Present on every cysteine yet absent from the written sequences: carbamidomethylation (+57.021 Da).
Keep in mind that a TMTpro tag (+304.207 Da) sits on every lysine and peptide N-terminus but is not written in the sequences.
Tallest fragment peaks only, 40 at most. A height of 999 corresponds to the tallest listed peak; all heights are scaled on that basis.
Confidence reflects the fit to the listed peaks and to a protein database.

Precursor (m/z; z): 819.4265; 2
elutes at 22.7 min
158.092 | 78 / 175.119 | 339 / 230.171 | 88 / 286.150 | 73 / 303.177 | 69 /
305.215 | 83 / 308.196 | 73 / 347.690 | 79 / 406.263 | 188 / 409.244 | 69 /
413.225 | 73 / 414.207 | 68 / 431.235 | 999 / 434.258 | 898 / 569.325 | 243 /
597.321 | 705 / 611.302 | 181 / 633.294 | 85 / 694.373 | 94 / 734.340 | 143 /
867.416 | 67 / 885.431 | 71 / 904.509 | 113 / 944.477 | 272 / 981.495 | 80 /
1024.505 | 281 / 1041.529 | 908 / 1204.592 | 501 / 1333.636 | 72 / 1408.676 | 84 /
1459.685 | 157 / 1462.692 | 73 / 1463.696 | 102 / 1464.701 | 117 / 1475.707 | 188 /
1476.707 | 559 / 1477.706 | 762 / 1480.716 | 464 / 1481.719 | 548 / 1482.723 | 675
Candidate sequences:
1. EYPPITSDQQR: 99%
PTMs: only the fixed ones | Calculated monoisotopic mass: 1636.8381 Da | Precursor mass error: +0.2 ppm | Backbone bonds with an ion: 8 of 10 | Taxon: Homo sapiens | Measured neutral mass: 1636.838 Da | Residues the ladder does not order: P4-I5, S7-D8
Fragment ions: y(3) at 431.235, y(9) at 1041.529, b(1) at 434.258, b(2) at 597.321, y(10) at 1204.592, y(1) at 175.119, y(9)-17 at 1024.505, y(8) at 944.477, a(2) at 569.325, a(1) at 406.263, internal PPITSD at 611.302, y(6) at 734.340, b(5) at 904.509, b(3) at 694.373, y(5) at 633.294, whole tag at 305.215, y(1)-17 at 158.092, y(3)-18 at 413.225, y(2)-17 at 286.150, internal PPI at 308.196, y(2) at 303.177, internal PPIT at 409.244, y(3)-17 at 414.207

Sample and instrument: The sample under study is from Homo sapiens. Sample conditions: material: cells. The sample was digested using trypsin. Peptides were fragmented with HCD.